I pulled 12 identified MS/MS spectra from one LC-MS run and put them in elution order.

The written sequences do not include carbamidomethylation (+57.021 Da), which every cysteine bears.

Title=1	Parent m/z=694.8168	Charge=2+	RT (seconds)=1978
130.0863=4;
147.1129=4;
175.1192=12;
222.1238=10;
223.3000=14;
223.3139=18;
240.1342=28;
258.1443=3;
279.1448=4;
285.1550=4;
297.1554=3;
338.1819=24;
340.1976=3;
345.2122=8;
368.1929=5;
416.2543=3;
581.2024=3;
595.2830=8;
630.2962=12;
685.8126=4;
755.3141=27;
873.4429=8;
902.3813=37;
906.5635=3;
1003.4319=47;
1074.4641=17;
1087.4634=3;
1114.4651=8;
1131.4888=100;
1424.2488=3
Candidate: EKGATFCQEYR (99%)
Calculated monoisotopic mass: 1387.6190 Da; From protein: NADP-dependent glyceraldehyde-3-phosphate dehydrogenase (KK1_038102, A0A151RDE3)
Peaks accounted for:
m/z 1131.49: y(9)
m/z 1003.43: y(7)
m/z 902.38: y(6)
m/z 240.13: b(2)-H2O
m/z 755.31: y(5)
m/z 338.18: y(2)
m/z 1074.46: y(8)
m/z 630.30: y(10) 2+
m/z 175.12: y(1)
m/z 595.28: y(4)
m/z 1114.47: y(9)-NH3
m/z 368.19: b(4)-H2O
m/z 685.81: parent-H2O 2+
m/z 297.16: b(3)-H2O
m/z 258.14: b(2)
m/z 581.20: internal-CQEY

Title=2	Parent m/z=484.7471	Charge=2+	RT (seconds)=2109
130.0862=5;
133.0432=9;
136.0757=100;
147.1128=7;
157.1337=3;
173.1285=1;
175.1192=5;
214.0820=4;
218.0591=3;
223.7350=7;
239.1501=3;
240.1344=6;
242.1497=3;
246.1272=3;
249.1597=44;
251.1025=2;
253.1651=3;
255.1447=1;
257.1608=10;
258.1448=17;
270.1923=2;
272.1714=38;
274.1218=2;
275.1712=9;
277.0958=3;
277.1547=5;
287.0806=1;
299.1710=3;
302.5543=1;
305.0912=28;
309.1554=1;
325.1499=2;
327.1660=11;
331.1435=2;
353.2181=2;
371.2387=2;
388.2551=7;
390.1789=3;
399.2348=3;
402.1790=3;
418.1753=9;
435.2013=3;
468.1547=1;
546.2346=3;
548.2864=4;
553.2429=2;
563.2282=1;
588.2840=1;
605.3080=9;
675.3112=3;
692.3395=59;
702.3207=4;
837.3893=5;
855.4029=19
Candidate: LYSGCLQK (99%)
Calculated monoisotopic mass: 967.4797 Da; From protein: allene-oxide cyclase (KK1_040921, A0A151R5N4)
Peaks accounted for:
m/z 136.08: imm(Y)
m/z 692.34: y(6)
m/z 249.16: a(2)
m/z 305.09: internal-SGC
m/z 855.40: y(7)
m/z 258.14: y(2)-NH3
m/z 257.16: y(2)-H2O
m/z 418.18: internal-SGCL
m/z 275.17: y(2)
m/z 605.31: y(5)
m/z 133.04: imm(C(cam))
m/z 388.26: y(3)
m/z 147.11: y(1)
m/z 837.39: y(7)-H2O
m/z 130.09: y(1)-NH3
m/z 277.15: b(2)
m/z 548.29: y(4)
m/z 242.15: internal-LQ
m/z 402.18: internal-CLQ
m/z 675.31: y(6)-NH3
m/z 218.06: internal-GC
m/z 246.13: internal-CL-CO
m/z 331.14: internal-GCL
m/z 251.10: internal-YS
m/z 274.12: internal-CL
m/z 287.08: internal-SGC-H2O
m/z 563.23: b(5)-H2O
m/z 468.15: internal-YSGC
m/z 588.28: y(5)-NH3

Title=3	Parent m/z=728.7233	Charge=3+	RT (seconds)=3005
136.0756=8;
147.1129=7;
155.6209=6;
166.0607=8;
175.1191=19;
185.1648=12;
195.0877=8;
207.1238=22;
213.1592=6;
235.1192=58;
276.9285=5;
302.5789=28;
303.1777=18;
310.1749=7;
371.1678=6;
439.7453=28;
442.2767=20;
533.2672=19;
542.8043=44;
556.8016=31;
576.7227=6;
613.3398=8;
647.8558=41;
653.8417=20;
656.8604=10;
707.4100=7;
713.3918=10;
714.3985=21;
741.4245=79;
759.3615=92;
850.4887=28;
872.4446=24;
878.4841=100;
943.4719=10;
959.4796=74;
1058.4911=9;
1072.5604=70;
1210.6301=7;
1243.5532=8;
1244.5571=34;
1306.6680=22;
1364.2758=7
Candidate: RIVTAAEHPHLSIPETEAGR (90%)
Calculated monoisotopic mass: 2183.1447 Da; From protein: Mitochondrial Rho GTPase (KK1_007015, A0A151U4Y6)
Peaks accounted for:
m/z 878.48: b(8)
m/z 759.36: y(7)
m/z 741.42: b(7)
m/z 959.48: y(9)
m/z 1072.56: y(10)
m/z 235.12: internal-HP
m/z 647.86: b(12)-H2O 2+
m/z 556.80: b(10) 2+
m/z 439.75: b(8) 2+
m/z 850.49: a(8)
m/z 872.44: y(8)
m/z 207.12: internal-HP-CO
m/z 1306.67: y(12)
m/z 653.84: y(12) 2+
m/z 175.12: y(1)
m/z 533.27: y(5)
m/z 303.18: y(3)
m/z 185.16: internal-IV-CO
m/z 656.86: b(12) 2+
m/z 613.34: b(11) 2+
m/z 213.16: internal-IV

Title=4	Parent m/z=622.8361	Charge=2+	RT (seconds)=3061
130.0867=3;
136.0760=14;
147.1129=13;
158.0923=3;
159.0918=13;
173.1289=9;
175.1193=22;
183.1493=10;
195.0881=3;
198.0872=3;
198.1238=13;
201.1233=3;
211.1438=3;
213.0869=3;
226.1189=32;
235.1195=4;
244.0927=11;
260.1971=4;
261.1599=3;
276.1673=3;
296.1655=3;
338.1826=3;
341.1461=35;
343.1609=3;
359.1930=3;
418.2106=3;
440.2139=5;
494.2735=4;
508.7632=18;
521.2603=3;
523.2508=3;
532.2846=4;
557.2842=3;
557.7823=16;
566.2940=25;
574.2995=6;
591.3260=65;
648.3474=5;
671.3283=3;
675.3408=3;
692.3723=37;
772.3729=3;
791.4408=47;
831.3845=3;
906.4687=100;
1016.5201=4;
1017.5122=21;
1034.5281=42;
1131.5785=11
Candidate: IPQDVTPGVYR (99%)
Calculated monoisotopic mass: 1243.6561 Da; From protein: Neutral ceramidase (KK1_006148, A0A151U2L9)
Peaks accounted for:
m/z 906.47: y(8)
m/z 591.33: y(5)
m/z 791.44: y(7)
m/z 1034.53: y(9)
m/z 692.37: y(6)
m/z 341.15: internal-PQD
m/z 226.12: internal-PQ
m/z 566.29: y(10) 2+
m/z 175.12: y(1)
m/z 508.76: y(9)-H2O 2+
m/z 557.78: y(10)-NH3 2+
m/z 136.08: imm(Y)
m/z 198.12: internal-PQ-CO
m/z 1131.58: y(10)
m/z 244.09: internal-QD
m/z 183.15: a(2)
m/z 173.13: internal-VT-CO
m/z 574.30: y(5)-NH3
m/z 440.21: internal-PQDV
m/z 494.27: y(4)
m/z 1016.52: y(9)-H2O
m/z 557.28: y(10)-H2O 2+
m/z 201.12: internal-VT
m/z 338.18: y(2)
m/z 343.16: internal-QDV
m/z 675.34: y(6)-NH3
m/z 211.14: b(2)
m/z 296.17: y(5) 2+
m/z 158.09: y(1)-NH3

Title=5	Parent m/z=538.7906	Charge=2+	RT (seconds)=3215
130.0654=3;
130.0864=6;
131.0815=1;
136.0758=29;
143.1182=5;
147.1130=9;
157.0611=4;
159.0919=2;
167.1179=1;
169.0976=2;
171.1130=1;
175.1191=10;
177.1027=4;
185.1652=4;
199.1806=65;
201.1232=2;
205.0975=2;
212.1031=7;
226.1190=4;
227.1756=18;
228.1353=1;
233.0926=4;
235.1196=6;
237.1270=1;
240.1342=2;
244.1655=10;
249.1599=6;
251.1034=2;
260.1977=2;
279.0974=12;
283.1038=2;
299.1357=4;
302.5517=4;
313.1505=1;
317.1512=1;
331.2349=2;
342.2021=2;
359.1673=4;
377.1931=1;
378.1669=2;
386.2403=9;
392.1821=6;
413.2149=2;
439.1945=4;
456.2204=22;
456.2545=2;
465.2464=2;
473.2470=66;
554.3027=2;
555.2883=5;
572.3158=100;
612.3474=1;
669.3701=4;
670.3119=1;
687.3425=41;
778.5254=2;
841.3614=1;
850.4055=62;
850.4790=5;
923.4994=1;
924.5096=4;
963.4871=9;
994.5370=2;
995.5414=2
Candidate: LLYDVPNSR (99%)
Calculated monoisotopic mass: 1075.5662 Da; From protein: Aspartic proteinase nepenthesin-1 (KK1_040310, A0A151R7C5)
Peaks accounted for:
m/z 572.32: y(5)
m/z 473.25: y(4)
m/z 199.18: a(2)
m/z 850.41: y(7)
m/z 687.34: y(6)
m/z 136.08: imm(Y)
m/z 456.22: y(4)-NH3
m/z 227.18: b(2)
m/z 279.10: internal-YD
m/z 175.12: y(1)
m/z 963.49: y(8)
m/z 212.10: internal-PN
m/z 392.18: internal-LYD
m/z 555.29: y(5)-NH3
m/z 359.17: y(3)-NH3
m/z 299.14: internal-PNS
m/z 251.10: internal-YD-CO
m/z 554.30: y(5)-H2O
m/z 378.17: internal-YDV
m/z 237.13: y(4) 2+
m/z 670.31: y(6)-NH3

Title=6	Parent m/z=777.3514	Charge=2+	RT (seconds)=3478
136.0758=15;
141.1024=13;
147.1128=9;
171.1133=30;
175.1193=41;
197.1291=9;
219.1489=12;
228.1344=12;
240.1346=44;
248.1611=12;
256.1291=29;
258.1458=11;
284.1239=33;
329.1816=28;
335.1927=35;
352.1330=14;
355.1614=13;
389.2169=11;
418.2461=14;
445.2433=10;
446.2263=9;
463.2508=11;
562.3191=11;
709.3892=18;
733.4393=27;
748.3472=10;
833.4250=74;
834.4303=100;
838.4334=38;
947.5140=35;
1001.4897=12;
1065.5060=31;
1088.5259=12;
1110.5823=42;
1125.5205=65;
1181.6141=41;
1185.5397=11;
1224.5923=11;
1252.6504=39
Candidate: FGM[Oxidation]NSYEFVQSTK (99%)
Calculated monoisotopic mass: 1552.6868 Da
Peaks accounted for:
m/z 838.43: y(7)
m/z 335.19: y(3)
m/z 709.39: y(6)
m/z 136.08: imm(Y)
m/z 352.13: b(3)
m/z 248.16: y(2)
m/z 1088.53: y(9)
m/z 1001.49: y(8)
m/z 463.25: y(4)
m/z 1185.54: y(10)-NH3
m/z 562.32: y(5)
m/z 445.24: y(4)-H2O
m/z 446.23: y(4)-NH3
m/z 147.11: y(1)

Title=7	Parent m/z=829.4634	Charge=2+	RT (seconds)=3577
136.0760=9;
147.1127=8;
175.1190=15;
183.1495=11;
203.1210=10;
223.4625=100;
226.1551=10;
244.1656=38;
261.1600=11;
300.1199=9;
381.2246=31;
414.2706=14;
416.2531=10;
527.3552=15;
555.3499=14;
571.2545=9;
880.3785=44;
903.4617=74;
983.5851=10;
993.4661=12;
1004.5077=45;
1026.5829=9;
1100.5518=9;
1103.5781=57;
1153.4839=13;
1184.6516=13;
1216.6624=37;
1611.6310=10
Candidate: KVDVIVTPTTGMTAPK (90%)
Calculated monoisotopic mass: 1656.9120 Da; From protein: Glutamyl-tRNA(Gln) amidotransferase subunit A (KK1_029864, A0A151S121)
Peaks accounted for:
m/z 903.46: y(9)
m/z 1103.58: y(11)
m/z 1004.51: y(10)
m/z 244.17: y(2)
m/z 1216.66: y(12)
m/z 527.36: a(5)
m/z 555.35: b(5)
m/z 416.25: y(4)
m/z 226.16: y(2)-H2O
m/z 147.11: y(1)

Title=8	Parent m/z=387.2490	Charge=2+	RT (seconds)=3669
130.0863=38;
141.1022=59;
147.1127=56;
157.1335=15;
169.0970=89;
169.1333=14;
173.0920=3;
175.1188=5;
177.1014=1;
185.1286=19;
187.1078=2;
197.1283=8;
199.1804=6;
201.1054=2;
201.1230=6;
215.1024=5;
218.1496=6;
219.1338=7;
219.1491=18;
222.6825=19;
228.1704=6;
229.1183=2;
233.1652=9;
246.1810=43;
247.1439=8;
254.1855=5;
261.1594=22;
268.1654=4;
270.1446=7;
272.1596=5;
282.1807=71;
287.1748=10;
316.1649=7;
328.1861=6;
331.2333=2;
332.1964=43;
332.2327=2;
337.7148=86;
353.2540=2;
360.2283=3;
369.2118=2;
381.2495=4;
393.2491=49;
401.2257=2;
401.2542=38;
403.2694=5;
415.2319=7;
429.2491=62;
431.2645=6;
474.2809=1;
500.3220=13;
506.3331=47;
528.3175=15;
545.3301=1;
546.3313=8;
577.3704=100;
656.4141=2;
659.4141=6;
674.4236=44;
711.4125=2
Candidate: VPAIFVK (99%)
Calculated monoisotopic mass: 772.4847 Da
Peaks accounted for:
m/z 577.37: y(5)
m/z 169.10: internal-PA
m/z 337.71: y(6) 2+
m/z 282.18: internal-PAI
m/z 429.25: internal-PAIF
m/z 141.10: internal-PA-CO
m/z 147.11: y(1)
m/z 393.25: y(3)
m/z 506.33: y(4)
m/z 674.42: y(6)
m/z 332.20: internal-AIF
m/z 246.18: y(2)
m/z 130.09: y(1)-NH3
m/z 261.16: internal-IF
m/z 185.13: internal-AI
m/z 219.15: internal-FV-CO
m/z 528.32: b(5)
m/z 157.13: internal-AI-CO
m/z 169.13: a(2)
m/z 500.32: a(5)
m/z 233.17: internal-IF-CO
m/z 197.13: b(2)
m/z 247.14: internal-FV
m/z 228.17: y(2)-H2O
m/z 431.26: internal-AIFV
m/z 381.25: b(4)
m/z 268.17: b(3)
m/z 360.23: internal-IFV
m/z 353.25: a(4)

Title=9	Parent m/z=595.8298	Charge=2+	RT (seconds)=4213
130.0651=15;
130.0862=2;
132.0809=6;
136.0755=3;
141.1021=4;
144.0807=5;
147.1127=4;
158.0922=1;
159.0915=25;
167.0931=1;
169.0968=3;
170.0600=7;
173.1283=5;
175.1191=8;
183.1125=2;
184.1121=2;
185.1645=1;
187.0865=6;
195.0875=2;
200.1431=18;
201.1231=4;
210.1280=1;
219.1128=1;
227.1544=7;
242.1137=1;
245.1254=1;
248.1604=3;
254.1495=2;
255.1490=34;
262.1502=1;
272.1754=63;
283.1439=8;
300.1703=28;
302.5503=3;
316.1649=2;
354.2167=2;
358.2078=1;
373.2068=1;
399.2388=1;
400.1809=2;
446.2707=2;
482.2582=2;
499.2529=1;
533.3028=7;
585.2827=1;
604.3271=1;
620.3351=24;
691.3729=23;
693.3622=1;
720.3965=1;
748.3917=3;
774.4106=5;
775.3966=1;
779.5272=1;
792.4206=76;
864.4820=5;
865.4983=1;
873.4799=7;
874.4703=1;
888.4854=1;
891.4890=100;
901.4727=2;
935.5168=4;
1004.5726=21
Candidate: WLVTASSALSR (99%)
Calculated monoisotopic mass: 1189.6455 Da; From protein: SLH domain-containing protein (KK1_011625, A0A151TEB7)
Peaks accounted for:
m/z 891.49: y(9)
m/z 792.42: y(8)
m/z 272.18: a(2)
m/z 300.17: b(2)
m/z 159.09: imm(W)
m/z 620.34: y(6)
m/z 691.37: y(7)
m/z 1004.57: y(10)
m/z 175.12: y(1)
m/z 533.30: y(5)
m/z 873.48: y(9)-H2O
m/z 173.13: internal-VT-CO
m/z 774.41: y(8)-H2O
m/z 201.12: internal-VT
m/z 446.27: y(4)
m/z 183.11: internal-VT-H2O
m/z 262.15: y(2)
m/z 874.47: y(9)-NH3
m/z 399.24: b(3)
m/z 158.09: y(1)-NH3
m/z 245.13: y(2)-NH3
m/z 358.21: y(3)-NH3
m/z 775.40: y(8)-NH3

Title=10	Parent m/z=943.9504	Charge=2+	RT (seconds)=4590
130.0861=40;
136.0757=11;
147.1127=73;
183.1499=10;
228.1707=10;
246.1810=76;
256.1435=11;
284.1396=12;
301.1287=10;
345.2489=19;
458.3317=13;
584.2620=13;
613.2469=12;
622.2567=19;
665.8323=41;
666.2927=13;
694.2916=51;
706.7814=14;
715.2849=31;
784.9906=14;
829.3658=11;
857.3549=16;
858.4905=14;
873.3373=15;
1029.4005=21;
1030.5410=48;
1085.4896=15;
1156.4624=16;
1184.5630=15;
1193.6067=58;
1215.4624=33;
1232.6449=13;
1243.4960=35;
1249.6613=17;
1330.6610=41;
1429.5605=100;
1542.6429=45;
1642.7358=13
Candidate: ADSPWHYGDEGVDLVVK (99%)
Calculated monoisotopic mass: 1885.8846 Da; From protein: Transmembrane emp24 domain-containing protein (KK1_030207, A0A151S058)
Peaks accounted for:
m/z 1429.56: b(13)
m/z 246.18: y(2)
m/z 147.11: y(1)
m/z 1193.61: y(11)
m/z 694.29: b(6)
m/z 1030.54: y(10)
m/z 1542.64: b(14)
m/z 1330.66: y(12)
m/z 665.83: y(12) 2+
m/z 130.09: y(1)-NH3
m/z 1215.46: b(11)
m/z 715.28: b(13) 2+
m/z 1029.40: b(9)
m/z 345.25: y(3)
m/z 857.35: b(7)
m/z 858.49: y(8)
m/z 584.26: internal-PWHY
m/z 458.33: y(4)
m/z 666.29: a(6)
m/z 284.14: internal-PW
m/z 829.37: a(7)
m/z 136.08: imm(Y)
m/z 256.14: internal-PW-CO
m/z 301.13: internal-HY
m/z 228.17: y(2)-H2O

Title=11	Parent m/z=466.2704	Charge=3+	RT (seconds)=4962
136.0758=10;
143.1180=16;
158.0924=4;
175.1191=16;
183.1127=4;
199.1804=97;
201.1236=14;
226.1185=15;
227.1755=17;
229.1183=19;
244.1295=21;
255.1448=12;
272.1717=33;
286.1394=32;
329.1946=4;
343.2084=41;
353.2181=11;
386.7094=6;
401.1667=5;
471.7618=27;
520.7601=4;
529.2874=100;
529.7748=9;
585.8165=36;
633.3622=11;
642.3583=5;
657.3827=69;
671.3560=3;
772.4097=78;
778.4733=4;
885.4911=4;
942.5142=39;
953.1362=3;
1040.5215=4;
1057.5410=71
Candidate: LLIDGIDKWAPR (99%)
Calculated monoisotopic mass: 1395.7874 Da; From protein: arginine--tRNA ligase (KK1_015874, A0A151T2W0)
Peaks accounted for:
m/z 529.29: y(4)
m/z 199.18: a(2)
m/z 772.41: y(6)
m/z 1057.54: y(9)
m/z 657.38: y(5)
m/z 343.21: y(3)
m/z 942.51: y(8)
m/z 585.82: y(10) 2+
m/z 272.17: y(2)
m/z 286.14: internal-IDG
m/z 471.76: y(8) 2+
m/z 244.13: internal-DK
m/z 229.12: internal-ID
m/z 227.18: b(2)
m/z 175.12: y(1)
m/z 201.12: internal-ID-CO
m/z 255.14: y(2)-NH3
m/z 386.71: y(6) 2+
m/z 401.17: internal-DGID
m/z 642.36: y(11) 2+
m/z 329.19: y(5) 2+
m/z 520.76: y(9)-NH3 2+
m/z 158.09: y(1)-NH3
m/z 1040.52: y(9)-NH3
m/z 885.49: y(7)

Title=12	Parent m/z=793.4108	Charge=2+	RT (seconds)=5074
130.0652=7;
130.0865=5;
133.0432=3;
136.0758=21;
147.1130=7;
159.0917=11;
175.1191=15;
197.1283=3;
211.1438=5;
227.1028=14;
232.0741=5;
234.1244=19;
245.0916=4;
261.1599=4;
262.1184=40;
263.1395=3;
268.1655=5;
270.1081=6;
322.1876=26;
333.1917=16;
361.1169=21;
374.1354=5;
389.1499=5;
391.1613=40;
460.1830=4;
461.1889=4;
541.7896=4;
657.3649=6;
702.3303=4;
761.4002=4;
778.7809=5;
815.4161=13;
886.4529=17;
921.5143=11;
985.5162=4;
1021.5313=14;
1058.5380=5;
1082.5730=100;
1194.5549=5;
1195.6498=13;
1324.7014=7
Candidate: NFELPVAIQHDFR (99%)
Calculated monoisotopic mass: 1584.8049 Da; From protein: SEC1 family transport protein SLY1 (KK1_030401, A0A151RZJ2)
Peaks accounted for:
m/z 1082.57: y(9)
m/z 391.16: b(3)
m/z 262.12: b(2)
m/z 322.19: y(2)
m/z 234.12: a(2)
m/z 886.45: y(7)
m/z 175.12: y(1)
m/z 815.42: y(6)
m/z 1195.65: y(10)
m/z 1324.70: y(11)
m/z 211.14: internal-LP
m/z 268.17: internal-PVA
m/z 374.14: b(3)-NH3
m/z 702.33: y(5)
m/z 985.52: y(8)
m/z 541.79: y(9) 2+
m/z 245.09: b(2)-NH3
m/z 197.13: internal-PV

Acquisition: organism=Cajanus cajan. Conditions of this sample: material: leaf. Digestion enzyme: trypsin. The peptides were measured on Q Exactive HF.